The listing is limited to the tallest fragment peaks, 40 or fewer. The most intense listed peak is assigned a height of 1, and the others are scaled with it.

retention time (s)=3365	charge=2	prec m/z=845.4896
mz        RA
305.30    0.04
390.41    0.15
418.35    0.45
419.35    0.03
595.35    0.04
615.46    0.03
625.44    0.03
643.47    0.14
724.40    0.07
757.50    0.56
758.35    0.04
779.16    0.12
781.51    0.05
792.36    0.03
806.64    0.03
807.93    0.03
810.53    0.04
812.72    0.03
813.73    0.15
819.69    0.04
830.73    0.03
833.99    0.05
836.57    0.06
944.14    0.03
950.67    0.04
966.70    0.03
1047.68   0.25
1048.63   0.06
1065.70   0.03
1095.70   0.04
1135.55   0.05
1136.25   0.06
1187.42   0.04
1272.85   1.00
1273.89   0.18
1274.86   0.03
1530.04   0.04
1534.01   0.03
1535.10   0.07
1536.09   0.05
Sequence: (tmtpro)-LPQPPEVGPQPAR
Estimated confidence: 0.90
PTMs: a TMTpro tag on the N-terminus
Molecular formula: C70[13C]7H125N19[15N]2O21
Monoisotopic mass: 1688.9534 Da
Precursor mass error: +6.6 ppm
Matched intensity: 57%
Cleavages seen: 5 of 12
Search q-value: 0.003
Protein's organism: Homo sapiens
Neutral mass: 1688.965 Da
Matched peaks: 390.41 = a1; 418.35 = b1; 419.35 = b1 13C; 615.46 = a3; 643.47 = b3; 724.40 = y7; 819.69 = b5-H2O; 950.67 = y9; 966.70 = b6; 1047.68 = y10; 1065.70 = b7; 1272.85 = y12; 1273.89 = y12 13C

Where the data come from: In terms of species, the sample is from Homo sapiens. Conditions of this sample: strain: Ramos; material: cells. Digested with trypsin. The method of fragmentation was CID. Fragment m/z values are accurate only to about 0.5.